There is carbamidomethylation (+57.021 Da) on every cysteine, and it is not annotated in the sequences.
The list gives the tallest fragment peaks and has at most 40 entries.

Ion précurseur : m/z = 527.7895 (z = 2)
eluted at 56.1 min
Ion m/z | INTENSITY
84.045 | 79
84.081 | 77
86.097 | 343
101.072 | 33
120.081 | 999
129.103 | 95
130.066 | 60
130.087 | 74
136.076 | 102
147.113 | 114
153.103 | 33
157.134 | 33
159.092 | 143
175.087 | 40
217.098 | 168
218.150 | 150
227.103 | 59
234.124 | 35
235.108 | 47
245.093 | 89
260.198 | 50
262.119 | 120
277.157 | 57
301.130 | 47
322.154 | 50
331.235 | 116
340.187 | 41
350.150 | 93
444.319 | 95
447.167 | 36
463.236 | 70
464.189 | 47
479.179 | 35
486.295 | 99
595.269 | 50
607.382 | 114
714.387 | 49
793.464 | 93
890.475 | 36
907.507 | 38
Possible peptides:
1. FNWYLLAK (99%)
Mods: none
Explained intensity: 77%
Bond coverage: 7 of 7
Neutral mass: 1053.564 Da
Stretches of unproven order: none
Identified fragments:
| m/z | ion |
|---|---|
| 84.081 | immonium K-NH3 |
| 86.097 | immonium L/I |
| 120.081 | immonium F |
| 129.103 | y1-H2O |
| 130.087 | y1-NH3 |
| 136.076 | immonium Y |
| 147.113 | y1 |
| 159.092 | immonium W |
| 218.150 | y2 |
| 234.124 | a2 |
| 245.093 | b2-NH3 |
| 262.119 | b2 |
| 277.157 | internal YL |
| 301.130 | internal NW |
| 322.154 | internal WY-CO |
| 331.235 | y3 |
| 350.150 | internal WY |
| 444.319 | y4 |
| 463.236 | internal WYL |
| 607.382 | y5 |
| 793.464 | y6 |
| 890.475 | y7-NH3 |
| 907.507 | y7 |

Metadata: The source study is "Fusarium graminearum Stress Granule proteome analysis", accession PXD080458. Taxon: Fusarium graminearum. Enzyme: trypsin. Mass spectrometer used: Q Exactive.